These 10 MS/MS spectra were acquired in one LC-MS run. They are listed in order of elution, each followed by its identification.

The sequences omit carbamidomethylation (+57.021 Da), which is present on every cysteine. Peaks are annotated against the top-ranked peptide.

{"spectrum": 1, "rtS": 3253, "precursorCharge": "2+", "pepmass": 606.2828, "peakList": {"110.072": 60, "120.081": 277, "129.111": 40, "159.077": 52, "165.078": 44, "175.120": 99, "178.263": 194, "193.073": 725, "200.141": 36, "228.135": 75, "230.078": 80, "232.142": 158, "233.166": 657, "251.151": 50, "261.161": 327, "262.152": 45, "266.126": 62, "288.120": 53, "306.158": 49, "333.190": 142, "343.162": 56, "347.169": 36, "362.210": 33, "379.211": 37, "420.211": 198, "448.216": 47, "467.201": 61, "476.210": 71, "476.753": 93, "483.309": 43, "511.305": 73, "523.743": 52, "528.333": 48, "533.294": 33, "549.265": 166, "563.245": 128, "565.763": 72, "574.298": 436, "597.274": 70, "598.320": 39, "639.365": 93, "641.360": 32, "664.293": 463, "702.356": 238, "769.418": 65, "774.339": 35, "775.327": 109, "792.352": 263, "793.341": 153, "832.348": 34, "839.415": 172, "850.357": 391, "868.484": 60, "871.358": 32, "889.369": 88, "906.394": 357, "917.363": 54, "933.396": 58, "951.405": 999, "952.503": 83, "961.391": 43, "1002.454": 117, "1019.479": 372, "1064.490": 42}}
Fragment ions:
y1 175.120
y2 232.142
y3 347.169
y4 476.210
y5 563.245
y6 664.293
y7 793.341
y8 850.357
y9 951.405
y10 1064.490
b2 261.161
b3 362.210
y7-H2O 775.327
y8-H2O 832.348
y9-H2O 933.396
y9-H2O++ 467.201
y10-H2O++ 523.743
a2 233.166
p-H2O++ 597.274
internal-TG 159.077
internal-TGE 288.120
imm F 120.081
Proposed sequence: FLTGETSEDGR (almost certain, 99%)
Precursor error: +3.7 ppm; Matched intensity: 46%; Residues the ladder does not order: none
Probably mixed in: FLLHQPSGGTR [z=2] - y3 333.190, b4 511.305, y6 574.298, b5 639.365, y7 702.356, y8 839.415, y9 952.503

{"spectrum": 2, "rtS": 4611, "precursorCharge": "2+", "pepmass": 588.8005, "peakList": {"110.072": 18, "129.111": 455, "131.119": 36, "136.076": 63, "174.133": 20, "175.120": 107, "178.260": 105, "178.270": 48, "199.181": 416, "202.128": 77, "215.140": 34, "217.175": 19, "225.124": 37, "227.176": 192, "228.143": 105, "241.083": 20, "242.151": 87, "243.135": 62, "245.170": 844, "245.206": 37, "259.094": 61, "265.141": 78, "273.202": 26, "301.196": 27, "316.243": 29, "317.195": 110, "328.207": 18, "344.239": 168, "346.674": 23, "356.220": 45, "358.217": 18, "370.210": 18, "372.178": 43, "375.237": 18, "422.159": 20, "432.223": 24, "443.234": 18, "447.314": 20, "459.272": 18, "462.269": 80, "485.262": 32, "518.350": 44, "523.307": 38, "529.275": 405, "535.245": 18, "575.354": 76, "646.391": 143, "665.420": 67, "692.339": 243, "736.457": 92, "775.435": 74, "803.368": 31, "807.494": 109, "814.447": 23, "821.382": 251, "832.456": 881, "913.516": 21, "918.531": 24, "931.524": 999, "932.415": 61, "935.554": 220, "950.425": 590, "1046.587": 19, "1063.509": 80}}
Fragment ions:
y1 175.120
y3 317.195
y4 432.223
y5 529.275
y5++ 265.141
y6 692.339
y6++ 346.674
y7 821.382
y8 950.425
y9 1063.509
b2 227.176
b3 356.220
b4 485.262
y7-H2O 803.368
y8-H2O 932.415
a2 199.181
internal-LEE 372.178
internal-EEY 422.159
internal-LEEY 535.245
imm Y 136.076
Proposed sequence: LLEEYPDAAR (almost certain, 99%)
Precursor error: +3.6 ppm; Matched intensity: 35%; Residues the ladder does not order: none

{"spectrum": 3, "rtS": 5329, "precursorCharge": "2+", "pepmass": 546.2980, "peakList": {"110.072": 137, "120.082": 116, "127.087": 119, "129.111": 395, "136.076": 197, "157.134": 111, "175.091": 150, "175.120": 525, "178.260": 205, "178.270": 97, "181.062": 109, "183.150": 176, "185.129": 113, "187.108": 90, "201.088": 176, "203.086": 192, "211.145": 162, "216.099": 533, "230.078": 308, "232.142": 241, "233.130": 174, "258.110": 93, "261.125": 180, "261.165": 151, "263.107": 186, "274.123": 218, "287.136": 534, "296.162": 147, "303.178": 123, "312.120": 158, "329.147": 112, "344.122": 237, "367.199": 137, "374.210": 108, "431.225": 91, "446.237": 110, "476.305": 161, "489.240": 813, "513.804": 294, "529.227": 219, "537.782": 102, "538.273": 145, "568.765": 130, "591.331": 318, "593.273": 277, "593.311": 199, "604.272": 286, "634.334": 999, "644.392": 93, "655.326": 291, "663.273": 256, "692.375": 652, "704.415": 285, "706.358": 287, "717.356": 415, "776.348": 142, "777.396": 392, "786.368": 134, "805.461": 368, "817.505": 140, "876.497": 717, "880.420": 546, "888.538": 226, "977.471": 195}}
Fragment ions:
y1 175.120
y2 232.142
y4 446.237
y5 593.311
y6 692.375
y7 805.461
y8 876.497
b2 216.099
b3 287.136
p-NH3++ 537.782
imm F 120.082
Proposed sequence: SQAIVFVDGR (almost certain, 99%)
Precursor error: +4.0 ppm; Matched intensity: 26%; Residues the ladder does not order: S1-Q2, V7-D8

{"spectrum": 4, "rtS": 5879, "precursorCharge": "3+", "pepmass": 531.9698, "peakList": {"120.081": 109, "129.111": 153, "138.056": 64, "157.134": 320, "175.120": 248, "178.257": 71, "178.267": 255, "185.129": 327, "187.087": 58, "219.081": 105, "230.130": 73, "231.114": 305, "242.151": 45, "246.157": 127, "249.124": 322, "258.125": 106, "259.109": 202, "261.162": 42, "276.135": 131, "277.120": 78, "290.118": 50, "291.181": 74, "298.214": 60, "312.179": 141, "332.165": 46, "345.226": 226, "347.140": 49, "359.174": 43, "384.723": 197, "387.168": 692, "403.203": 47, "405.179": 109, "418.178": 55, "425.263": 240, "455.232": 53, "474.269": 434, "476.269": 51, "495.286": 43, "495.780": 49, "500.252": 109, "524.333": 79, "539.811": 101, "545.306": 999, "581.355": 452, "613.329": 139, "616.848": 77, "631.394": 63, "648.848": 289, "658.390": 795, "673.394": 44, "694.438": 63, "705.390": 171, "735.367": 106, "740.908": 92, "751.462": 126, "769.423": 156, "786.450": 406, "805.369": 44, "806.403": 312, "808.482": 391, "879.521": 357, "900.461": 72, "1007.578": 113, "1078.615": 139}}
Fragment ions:
y1 175.120
y2 312.179
y3 425.263
y4 524.333
y5 581.355
y5++ 291.181
y6 694.438
y7 751.462
y8 808.482
y9 879.521
y10 1007.578
y11 1078.615
y11++ 539.811
y12++ 613.329
y13++ 648.848
y14++ 705.390
y15++ 740.908
b2 185.129
b3 298.214
b10 900.461
y10-NH3++ 495.780
y13-CH4SO++ 616.848
y14-CH4SO++ 673.394
a2 157.134
internal-AM[Oxidation]A 290.118
internal-IAM[Oxidation] 332.165
internal-M[Oxidation]AQ 347.140
internal-AIAM[Oxidation] 403.203
internal-AM[Oxidation]AQ 418.178
Proposed sequence: LAIAM[Oxidation]AQAGGLGVIHR (almost certain, 99%)
Precursor error: +3.4 ppm; Matched intensity: 38%; Residues the ladder does not order: none
Probably mixed in: EFQLAEVAR [z=2] - y2 246.157, b2 277.120, y3 345.226, b3 405.179, y4 474.269, y5 545.306, y6 658.390, y7 786.450

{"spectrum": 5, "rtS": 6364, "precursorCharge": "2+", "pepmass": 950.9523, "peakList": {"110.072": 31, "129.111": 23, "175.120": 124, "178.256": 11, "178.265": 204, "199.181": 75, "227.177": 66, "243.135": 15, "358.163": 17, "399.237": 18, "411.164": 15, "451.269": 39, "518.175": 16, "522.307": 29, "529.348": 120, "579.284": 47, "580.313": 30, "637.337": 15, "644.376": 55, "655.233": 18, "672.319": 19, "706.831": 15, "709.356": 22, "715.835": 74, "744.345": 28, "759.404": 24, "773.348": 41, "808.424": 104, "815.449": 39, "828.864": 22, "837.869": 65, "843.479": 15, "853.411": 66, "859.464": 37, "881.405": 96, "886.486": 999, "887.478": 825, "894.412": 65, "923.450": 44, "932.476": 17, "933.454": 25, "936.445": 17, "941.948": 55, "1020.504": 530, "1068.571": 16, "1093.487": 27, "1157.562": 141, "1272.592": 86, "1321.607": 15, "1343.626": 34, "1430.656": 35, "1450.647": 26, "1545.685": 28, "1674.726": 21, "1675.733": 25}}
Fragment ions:
y1 175.120
y3 451.269
y4 580.313
y5 709.356
y6 808.424
y7 923.450
y8 1020.504
y9 1157.562
y9++ 579.284
y10 1272.592
y11 1343.626
y11++ 672.319
y12 1430.656
y12++ 715.835
y13 1545.685
y13++ 773.348
y14 1674.726
y14++ 837.869
y15++ 894.412
b2 227.177
b7 744.345
b8 881.405
b10 1093.487
b12 1321.607
b13 1450.647
y12-H2O++ 706.831
y14-H2O++ 828.864
a2 199.181
a8 853.411
p-H2O++ 941.948
internal-LE 243.135
internal-LED 358.163
internal-SADH 411.164
imm H 110.072
y14 isotope 1675.733
Proposed sequence: ILEDSADHPDVEELYR (almost certain, 99%)
Precursor error: +2.6 ppm; Matched intensity: 46%; Residues the ladder does not order: L14-Y15

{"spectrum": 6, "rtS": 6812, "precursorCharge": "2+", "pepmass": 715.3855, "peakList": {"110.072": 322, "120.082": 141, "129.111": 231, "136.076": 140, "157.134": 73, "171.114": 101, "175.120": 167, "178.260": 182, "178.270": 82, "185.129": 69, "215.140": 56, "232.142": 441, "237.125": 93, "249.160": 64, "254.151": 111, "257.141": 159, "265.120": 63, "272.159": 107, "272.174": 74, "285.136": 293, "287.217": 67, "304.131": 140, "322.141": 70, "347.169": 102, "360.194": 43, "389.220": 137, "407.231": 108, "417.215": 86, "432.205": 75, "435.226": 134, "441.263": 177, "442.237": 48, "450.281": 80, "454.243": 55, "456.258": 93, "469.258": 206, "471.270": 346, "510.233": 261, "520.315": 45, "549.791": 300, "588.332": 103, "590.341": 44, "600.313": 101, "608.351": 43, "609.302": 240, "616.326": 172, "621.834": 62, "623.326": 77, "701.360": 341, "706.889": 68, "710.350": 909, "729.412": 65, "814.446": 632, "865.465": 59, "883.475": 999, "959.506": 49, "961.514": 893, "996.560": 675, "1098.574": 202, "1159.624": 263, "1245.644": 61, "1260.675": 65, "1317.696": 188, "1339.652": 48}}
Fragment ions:
y1 175.120
y4 471.270
y5 600.313
y6 701.360
y7 814.446
y8 961.514
y9 1098.574
y9++ 549.791
y10 1245.644
y10++ 623.326
b2 185.129
b4 469.258
b5 616.326
b6 729.412
b8 959.506
y4-NH3 454.243
a2 157.134
a4 441.263
a5 588.332
internal-FHF 432.205
imm H 110.072
imm F 120.082
Proposed sequence: ALFHFLTEPAQR (almost certain, 99%)
Precursor error: +3.5 ppm; Matched intensity: 39%; Residues the ladder does not order: A1-L2, P9-Q11

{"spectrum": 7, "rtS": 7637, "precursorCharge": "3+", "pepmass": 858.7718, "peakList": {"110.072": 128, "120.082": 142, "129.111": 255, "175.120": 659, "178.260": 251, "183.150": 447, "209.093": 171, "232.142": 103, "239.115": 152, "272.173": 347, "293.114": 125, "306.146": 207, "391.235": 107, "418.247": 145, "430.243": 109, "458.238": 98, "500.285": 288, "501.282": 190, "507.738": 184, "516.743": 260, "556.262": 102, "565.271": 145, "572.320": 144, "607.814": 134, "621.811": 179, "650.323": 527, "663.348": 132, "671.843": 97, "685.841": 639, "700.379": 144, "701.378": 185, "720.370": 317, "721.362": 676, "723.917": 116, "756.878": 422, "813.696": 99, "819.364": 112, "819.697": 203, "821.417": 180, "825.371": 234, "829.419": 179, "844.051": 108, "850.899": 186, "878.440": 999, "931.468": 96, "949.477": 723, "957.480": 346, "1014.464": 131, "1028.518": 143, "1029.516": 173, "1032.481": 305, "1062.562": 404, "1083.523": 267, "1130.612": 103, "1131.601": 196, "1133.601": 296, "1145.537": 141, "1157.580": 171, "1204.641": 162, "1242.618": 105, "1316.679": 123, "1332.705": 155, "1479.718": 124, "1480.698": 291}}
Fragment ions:
y1 175.120
y4 500.285
y5 663.348
y6 720.370
y7 821.417
y8 878.440
y9 949.477
y10 1062.562
y11 1133.601
y12 1204.641
y14 1332.705
b6 701.378
b9 1032.481
b9++ 516.743
b10++ 565.271
b11 1242.618
b11++ 621.811
b12++ 650.323
b13++ 685.841
b14++ 721.362
b15++ 756.878
y9-H2O 931.468
b9-H2O 1014.464
b9-H2O++ 507.738
b10-H2O++ 556.262
imm H 110.072
Proposed sequence: HAIEHLDESPIGAAALAGTGYPIDR (almost certain, 99%)
Precursor error: +2.4 ppm; Matched intensity: 56%; Residues the ladder does not order: H1-L6, D7-S9, P22-D24

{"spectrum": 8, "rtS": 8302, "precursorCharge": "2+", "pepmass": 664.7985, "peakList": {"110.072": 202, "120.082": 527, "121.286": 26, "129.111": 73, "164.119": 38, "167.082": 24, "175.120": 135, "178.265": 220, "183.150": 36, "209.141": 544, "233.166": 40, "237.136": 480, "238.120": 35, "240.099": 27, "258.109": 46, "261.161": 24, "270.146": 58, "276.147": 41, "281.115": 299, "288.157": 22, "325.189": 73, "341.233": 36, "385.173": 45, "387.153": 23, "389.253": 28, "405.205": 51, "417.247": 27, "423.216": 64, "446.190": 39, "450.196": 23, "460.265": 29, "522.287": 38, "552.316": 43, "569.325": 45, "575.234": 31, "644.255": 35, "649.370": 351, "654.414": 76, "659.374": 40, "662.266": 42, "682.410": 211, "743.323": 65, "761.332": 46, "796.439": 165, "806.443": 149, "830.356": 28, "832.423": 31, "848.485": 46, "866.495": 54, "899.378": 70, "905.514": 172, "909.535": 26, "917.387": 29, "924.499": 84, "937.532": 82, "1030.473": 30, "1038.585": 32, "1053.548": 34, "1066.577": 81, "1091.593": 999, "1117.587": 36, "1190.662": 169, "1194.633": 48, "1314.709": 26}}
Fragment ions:
y2 281.115
b4 446.190
b5 575.234
b6 662.266
b7 761.332
b6-H2O 644.255
b7-H2O 743.323
b8-H2O 830.356
b9-H2O 917.387
b10-H2O 1030.473
imm F 120.082
Proposed sequence: TSQEESVSSLFD (highly likely, 90%)
Precursor error: +3.4 ppm; Matched intensity: 17%; Residues the ladder does not order: T1-E4, S8-L10, F11-D12
Probably mixed in: AIRPMLPSAEQFPYTLR [z=3] - y1 175.120, b3 341.233, y3 389.253, y4 552.316, b5 569.325, y5 649.370, b6 682.410, y6 796.439, b8 866.495, y7 924.499, b9 937.532, y8 1053.548, b10 1066.577, b11 1194.633

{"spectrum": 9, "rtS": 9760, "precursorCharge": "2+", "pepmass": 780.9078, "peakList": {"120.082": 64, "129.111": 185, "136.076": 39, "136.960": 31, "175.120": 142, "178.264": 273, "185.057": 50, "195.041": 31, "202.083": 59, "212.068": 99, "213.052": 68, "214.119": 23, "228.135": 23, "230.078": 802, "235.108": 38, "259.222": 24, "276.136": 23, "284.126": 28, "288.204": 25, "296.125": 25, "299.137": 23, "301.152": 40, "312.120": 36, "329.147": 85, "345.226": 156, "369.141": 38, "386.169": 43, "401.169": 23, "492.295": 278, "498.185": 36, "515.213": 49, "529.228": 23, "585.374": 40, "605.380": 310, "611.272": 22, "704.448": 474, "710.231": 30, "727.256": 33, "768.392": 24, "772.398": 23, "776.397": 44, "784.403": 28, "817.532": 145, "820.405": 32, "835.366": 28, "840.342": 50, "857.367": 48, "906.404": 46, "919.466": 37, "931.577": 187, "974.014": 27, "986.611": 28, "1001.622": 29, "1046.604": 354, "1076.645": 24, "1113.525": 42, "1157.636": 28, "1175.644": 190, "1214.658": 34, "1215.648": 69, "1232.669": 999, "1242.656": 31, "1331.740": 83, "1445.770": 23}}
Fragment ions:
y1 175.120
y2 288.204
y3 345.226
y4 492.295
y5 605.380
y6 704.448
y7 817.532
y8 931.577
y9 1046.604
y10 1175.644
y11 1232.669
y12 1331.740
y13 1445.770
b2 230.078
b3 329.147
b4 386.169
b5 515.213
b8 857.367
y10-H2O 1157.636
y11-H2O 1214.658
y11-NH3 1215.648
b2-H2O 212.068
b2-NH3 213.052
b3-NH3 312.120
b4-NH3 369.141
b5-NH3 498.185
b7-NH3 727.256
b8-NH3 840.342
a2 202.083
a3 301.152
p-NH3++ 772.398
internal-NV 214.119
internal-NI 228.135
internal-VGED 401.169
imm F 120.082
Proposed sequence: DNVGEDNIVIFGLR (almost certain, 99%)
Precursor error: +4.3 ppm; Matched intensity: 80%; Residues the ladder does not order: none

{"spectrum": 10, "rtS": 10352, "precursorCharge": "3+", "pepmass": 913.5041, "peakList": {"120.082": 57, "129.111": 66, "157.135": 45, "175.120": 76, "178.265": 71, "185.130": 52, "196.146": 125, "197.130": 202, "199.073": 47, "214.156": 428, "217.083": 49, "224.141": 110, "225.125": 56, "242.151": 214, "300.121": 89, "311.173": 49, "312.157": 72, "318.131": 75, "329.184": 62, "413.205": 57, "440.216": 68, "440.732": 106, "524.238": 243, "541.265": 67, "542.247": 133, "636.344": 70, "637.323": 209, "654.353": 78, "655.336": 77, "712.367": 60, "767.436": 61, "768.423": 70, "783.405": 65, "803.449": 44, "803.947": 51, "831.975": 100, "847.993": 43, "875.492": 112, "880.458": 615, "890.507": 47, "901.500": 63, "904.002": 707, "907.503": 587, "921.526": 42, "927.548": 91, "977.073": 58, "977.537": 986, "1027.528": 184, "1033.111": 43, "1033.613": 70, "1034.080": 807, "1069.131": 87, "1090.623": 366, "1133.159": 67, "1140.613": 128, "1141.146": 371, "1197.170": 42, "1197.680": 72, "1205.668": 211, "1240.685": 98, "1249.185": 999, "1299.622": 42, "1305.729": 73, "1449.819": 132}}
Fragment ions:
y1 175.120
y6 712.367
y7 783.405
y8 880.458
y8++ 440.732
y9 1027.528
y10 1140.613
y13 1449.819
y15++ 831.975
y16++ 875.492
y17++ 904.002
y18++ 977.537
y19++ 1034.080
y20++ 1090.623
y21++ 1141.146
y22++ 1205.668
y23++ 1249.185
y24++ 1305.729
b2 242.151
b3 329.184
b2-H2O 224.141
b2-NH3 225.125
b3-H2O 311.173
b3-NH3 312.157
b4-H2O 440.216
b5-H2O 541.265
b5-NH3 542.247
b6-H2O 654.353
b6-NH3 655.336
b7-H2O 767.436
b7-NH3 768.423
b12-H2O++ 636.344
b17-NH3++ 921.526
a2 214.156
p-H2O+++ 907.503
internal-SE-H2O 199.073
internal-SE 217.083
internal-SET-H2O 300.121
internal-SET 318.131
imm F 120.082
Proposed sequence: QLSETLLFGSGRPLVLFPATSVYSR (almost certain, 99%)
Precursor error: +3.7 ppm; Matched intensity: 81%; Residues the ladder does not order: G11-R12, P13-V15, T20-S24

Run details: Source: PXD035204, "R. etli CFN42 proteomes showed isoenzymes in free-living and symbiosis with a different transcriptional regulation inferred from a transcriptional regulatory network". Organism(s): Rhizobium etli CFN 42. The proteins were cleaved with trypsin. Spectra from LTQ, fragmentation method HCD.